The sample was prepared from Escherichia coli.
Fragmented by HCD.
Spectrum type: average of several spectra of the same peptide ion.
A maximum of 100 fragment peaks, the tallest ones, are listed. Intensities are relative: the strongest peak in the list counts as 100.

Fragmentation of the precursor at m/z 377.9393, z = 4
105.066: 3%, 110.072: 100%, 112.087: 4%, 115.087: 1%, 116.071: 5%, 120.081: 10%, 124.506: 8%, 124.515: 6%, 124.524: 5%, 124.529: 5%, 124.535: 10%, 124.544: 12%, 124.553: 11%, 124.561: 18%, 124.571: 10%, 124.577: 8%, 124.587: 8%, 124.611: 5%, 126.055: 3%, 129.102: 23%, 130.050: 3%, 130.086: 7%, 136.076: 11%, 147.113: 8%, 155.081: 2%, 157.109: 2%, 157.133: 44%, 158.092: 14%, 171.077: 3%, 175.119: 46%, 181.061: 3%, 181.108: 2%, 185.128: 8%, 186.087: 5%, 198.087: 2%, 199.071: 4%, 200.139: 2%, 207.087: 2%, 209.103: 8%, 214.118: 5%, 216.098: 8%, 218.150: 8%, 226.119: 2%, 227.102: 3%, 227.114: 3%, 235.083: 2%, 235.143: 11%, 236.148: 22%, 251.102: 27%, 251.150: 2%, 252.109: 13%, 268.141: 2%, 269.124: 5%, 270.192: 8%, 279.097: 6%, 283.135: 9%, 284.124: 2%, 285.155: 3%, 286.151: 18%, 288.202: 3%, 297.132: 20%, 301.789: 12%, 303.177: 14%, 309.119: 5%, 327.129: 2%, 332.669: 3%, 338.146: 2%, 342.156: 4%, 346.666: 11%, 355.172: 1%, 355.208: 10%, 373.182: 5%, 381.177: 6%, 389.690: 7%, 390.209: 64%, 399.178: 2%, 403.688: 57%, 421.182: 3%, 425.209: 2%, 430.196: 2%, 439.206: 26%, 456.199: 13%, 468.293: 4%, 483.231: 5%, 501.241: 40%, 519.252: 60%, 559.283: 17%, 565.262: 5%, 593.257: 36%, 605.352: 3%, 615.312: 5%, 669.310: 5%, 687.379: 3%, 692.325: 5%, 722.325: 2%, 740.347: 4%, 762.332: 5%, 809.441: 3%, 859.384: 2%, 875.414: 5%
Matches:
  HNFGHVNALESQR (high)
Modifications: none
Molecular formula: C64H97N23O20
Backbone bonds with an ion: 11 of 12
Order taken from the database: H1-N2
Explained peaks:
110.072: immonium H
112.087: immonium R-NH3
120.081: immonium F
157.109: y1-H2O+
157.133: int(AL-CO)
158.092: y1-NH3+
175.119: y1+
185.128: int(AL)
186.087: int(NA)
198.087: int(SQ-H2O)
214.118: int(VN)
216.098: int(SQ)
235.083: b2-NH3+
252.109: b2+
285.155: int(VNA)
286.151: y2-NH3+
297.132: b5++
303.177: y2+
342.156: int(FGH)
346.666: b6++
373.182: y3-NH3+
390.209: y3+
399.178: b3+
403.688: b7++
439.206: b8++
456.199: b4+
501.241: y4-H2O+
519.252: y4+
565.262: a5+
593.257: b5+
615.312: y5-NH3+
692.325: b6+